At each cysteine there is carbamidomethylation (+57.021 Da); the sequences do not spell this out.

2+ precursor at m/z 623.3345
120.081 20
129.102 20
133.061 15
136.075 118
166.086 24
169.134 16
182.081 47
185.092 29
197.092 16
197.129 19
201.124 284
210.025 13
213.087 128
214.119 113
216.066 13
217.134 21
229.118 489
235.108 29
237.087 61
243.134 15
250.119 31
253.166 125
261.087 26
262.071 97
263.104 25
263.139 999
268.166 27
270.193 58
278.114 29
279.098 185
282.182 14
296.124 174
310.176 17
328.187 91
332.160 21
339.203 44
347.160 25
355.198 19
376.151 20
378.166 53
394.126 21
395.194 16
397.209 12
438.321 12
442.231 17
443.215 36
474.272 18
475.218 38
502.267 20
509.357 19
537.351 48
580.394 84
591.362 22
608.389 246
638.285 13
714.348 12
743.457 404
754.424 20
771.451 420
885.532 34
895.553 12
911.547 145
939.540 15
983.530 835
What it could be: {"LRPVAAYPDPF": 0.99}
Formula: C60H88N14O15 | Calculated mass: 1244.6554 Da | Precursor mass error: -0.7 ppm | Matched intensity: 64% | Cleavages seen: 7 of 10 | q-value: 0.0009 | From protein: Probable glutamine synthetase (gln-2, P34497) | Location: 83-93 | Neutral mass: 1244.654 Da
Peak assignments:
y2	263.139
b9	983.530
b7	771.451
a7	743.457
b6	608.389
int(PD)	213.087
b2-NH3	253.166
Imm-Y	136.075
a6	580.394
b2	270.193
y3	378.166
b5	537.351
int(PVAA)	339.203
y4	475.218
int(PD-CO)	185.092
int(AY)	235.108
int(PVA)	268.166
y1	166.086
b6-NH3	591.362
int(AYP)	332.160
b7-NH3	754.424
int(PVAAY)	502.267
int(YPD)	376.151
Imm-F	120.081
a5	509.357
int(PV)	197.129
int(PV-CO)	169.134
y5	638.285

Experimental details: Taxon: Caenorhabditis elegans. Conditions of this sample: strain: syp-4::ha(ie29); gfp::cosa-1(meIs8); genotype: HA-tagged SYP-4, GFP-tagged COSA-1; material: meiotic nuclei from germline; time: young adult (48 hours after L1); medium: peptone-enriched nematode growth medium with E. coli OP50; treatment: bait: anti-HA antibody (SYP-4::HA); extract: anti-HA immunoprecipitation, in-gel digestion. For digestion, chymotrypsin was used.